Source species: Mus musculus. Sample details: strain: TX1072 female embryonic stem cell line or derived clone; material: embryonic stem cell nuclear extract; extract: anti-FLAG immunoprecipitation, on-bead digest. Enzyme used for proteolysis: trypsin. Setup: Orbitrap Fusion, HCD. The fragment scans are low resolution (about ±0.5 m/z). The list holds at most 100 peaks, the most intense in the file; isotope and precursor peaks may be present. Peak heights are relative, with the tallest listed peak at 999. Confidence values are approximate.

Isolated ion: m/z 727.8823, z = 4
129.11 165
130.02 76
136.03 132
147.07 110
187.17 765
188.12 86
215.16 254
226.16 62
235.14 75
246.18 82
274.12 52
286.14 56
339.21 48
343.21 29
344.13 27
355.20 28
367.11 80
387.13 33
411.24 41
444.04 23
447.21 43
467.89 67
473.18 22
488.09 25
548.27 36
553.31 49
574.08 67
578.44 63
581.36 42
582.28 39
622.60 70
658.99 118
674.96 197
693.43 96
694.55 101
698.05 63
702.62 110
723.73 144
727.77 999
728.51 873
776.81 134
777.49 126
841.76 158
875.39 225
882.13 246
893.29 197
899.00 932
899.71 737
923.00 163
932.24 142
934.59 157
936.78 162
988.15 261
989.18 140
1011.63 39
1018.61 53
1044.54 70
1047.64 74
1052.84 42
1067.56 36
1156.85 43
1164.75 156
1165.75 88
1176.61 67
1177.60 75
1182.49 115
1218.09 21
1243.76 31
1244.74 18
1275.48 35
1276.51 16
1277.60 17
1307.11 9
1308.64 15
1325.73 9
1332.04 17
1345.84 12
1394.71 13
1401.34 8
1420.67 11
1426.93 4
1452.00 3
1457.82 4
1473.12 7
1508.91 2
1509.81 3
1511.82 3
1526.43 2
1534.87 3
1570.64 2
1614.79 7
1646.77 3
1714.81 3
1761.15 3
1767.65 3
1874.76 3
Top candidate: TLATGHPKKPDMPNMLEILKDMNSVK
Est. probability: 99%
Mass error: -0.7 ppm | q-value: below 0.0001 | From protein: Mitochondrial fission regulator 1 (Mtfr1, Q99MB2) | Protein positions: 222-247 | Observed mass: 2907.500 Da
Matched peaks: 129.11 [y1-H2O] | 147.07 [y1] | 187.17 [a2] | 215.16 [b2] | 246.18 [y2] | 286.14 [b3] | 387.13 [b4] | 411.24 [y7++] | 447.21 [y4] | 553.31 [a6] | 574.08 [b11++] | 581.36 [b6] | 658.99 [y17+++ or b18+++] | 693.43 [y6] | 723.73 [p-H2O++++] | 776.81 [y20+++] | 841.76 [y22+++] | 875.39 [y23+++] | 882.13 [y15++] | 899.00 [y24+++] | 934.59 [y8 or b9] | 936.78 [y25+++] | 988.15 [y17++ or b18++] | 1044.54 [b19++] | 1047.64 [y9] | 1164.75 [y20++] | 1176.61 [y10] | 1534.87 [y13]